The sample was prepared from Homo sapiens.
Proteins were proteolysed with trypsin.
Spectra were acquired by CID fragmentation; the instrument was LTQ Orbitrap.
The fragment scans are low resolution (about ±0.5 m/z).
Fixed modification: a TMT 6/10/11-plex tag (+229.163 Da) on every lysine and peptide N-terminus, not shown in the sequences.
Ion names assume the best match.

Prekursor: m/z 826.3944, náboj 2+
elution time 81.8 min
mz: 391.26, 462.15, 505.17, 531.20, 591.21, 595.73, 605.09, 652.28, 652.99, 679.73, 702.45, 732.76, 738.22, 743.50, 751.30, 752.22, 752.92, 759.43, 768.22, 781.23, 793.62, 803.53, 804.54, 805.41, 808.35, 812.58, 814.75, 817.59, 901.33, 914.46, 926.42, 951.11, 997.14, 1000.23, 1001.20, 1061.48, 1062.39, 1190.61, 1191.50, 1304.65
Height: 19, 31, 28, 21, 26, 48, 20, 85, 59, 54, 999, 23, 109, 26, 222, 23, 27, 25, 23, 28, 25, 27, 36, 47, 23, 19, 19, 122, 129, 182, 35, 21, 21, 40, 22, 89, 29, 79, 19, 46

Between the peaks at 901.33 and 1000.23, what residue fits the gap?
Peak-to-peak difference 98.90; matches valine (V), residue mass 99.07.

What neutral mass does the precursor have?
First m/z − 1.00728, then × 2: 1650.774 Da.

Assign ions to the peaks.
462.15 y_4 | 591.21 y_5 +E | 738.22 y_6 +F | 901.33 y_7 +Y | 1000.23 y_8 +V | 505.17 b_3 +GFA | 652.28 b_4 +F | 751.30 b_5 +V | 914.46 b_6 +Y | 1061.48 b_7 +F | 1190.61 b_8 +E | 1304.65 b_9 +N | 817.59 precursor-H2O++ | 752.22 b_5 13C | 1001.20 y_8 13C | 1062.39 b_7 13C | 1191.50 b_8 13C

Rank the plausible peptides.
#1 GFAFVYFENVDD - secure, 99%